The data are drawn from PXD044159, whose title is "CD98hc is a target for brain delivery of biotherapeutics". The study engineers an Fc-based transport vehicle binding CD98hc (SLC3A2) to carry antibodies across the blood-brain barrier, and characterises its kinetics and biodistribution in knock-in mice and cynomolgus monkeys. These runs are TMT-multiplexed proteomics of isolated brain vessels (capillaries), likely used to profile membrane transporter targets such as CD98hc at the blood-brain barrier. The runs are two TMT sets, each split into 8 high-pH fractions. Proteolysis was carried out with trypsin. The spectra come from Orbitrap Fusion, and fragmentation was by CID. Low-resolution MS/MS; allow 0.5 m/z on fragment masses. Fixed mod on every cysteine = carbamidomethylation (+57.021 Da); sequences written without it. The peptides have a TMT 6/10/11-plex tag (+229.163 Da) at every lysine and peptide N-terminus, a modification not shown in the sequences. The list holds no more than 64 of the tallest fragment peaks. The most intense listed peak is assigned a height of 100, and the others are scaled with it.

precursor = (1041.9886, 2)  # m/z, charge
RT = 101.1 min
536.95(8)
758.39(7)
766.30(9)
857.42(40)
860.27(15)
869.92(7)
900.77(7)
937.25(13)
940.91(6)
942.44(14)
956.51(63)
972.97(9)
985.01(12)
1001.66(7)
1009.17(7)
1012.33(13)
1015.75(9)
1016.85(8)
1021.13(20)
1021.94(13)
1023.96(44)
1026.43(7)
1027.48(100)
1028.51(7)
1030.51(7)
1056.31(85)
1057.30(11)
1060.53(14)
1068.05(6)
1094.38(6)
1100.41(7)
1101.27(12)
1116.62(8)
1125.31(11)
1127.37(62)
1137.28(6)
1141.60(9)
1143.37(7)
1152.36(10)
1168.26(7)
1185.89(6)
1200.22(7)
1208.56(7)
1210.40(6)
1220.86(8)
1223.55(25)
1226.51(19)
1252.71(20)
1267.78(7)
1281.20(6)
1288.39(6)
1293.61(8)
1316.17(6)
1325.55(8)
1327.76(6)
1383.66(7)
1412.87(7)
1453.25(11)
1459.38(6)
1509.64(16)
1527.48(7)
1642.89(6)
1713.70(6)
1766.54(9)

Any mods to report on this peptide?
None to report.

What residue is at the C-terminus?
Residue: tyrosine (Y).

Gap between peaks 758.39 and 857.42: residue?
gap=99.03; residue=valine (V); residue mass=99.07

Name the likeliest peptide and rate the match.
* SPCPSVVAPVCGSDASTY (almost certain, 99%)

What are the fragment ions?
y8	860.27
y10 +PV	1056.31
y11 +A	1127.37
y12 +V	1226.51
y13 +V	1325.55
y15 +PS	1509.64
y17 +PC	1766.54
b5	758.39
b6 +V	857.42
b7 +V	956.51
b8 +A	1027.48
b10 +PV	1223.55
b11 +C	1383.66
b15	1713.70
y12-H2O	1208.56
b8 M+1	1028.51
y10 M+1	1057.30

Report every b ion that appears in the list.
b5, b6, b7, b8, b10, b11 and b15.

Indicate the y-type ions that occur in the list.
y8, y10, y11, y12, y13, y15 and y17.